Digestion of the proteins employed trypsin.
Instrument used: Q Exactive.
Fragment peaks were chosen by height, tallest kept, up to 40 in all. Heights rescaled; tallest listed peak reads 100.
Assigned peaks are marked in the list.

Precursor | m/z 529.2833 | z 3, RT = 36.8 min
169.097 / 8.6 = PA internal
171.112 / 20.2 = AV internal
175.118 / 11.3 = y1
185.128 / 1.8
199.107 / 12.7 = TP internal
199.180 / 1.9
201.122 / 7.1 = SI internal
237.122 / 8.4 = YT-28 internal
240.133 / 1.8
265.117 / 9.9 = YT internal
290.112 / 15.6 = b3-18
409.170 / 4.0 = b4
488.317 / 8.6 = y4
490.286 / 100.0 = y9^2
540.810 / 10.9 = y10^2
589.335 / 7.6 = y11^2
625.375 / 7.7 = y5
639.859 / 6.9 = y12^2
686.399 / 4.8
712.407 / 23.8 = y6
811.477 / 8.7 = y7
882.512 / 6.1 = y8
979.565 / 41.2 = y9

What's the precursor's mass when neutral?
1584.828 Da, calculated as (m/z − 1.00728) × 3.

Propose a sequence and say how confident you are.
GSYTPTPAVSHSILR
Probability correct: 99%

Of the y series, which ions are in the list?
y1, y4, y5, y6, y7, y8, y9, y10, y11 and y12.

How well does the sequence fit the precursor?
Since the calculated m/z is 529.2826, the error works out to +1.3 ppm.

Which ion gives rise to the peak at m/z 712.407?
The ion observed at m/z 712.407 is y6. It represents the last 6 residues (SHSILR), charge 1+.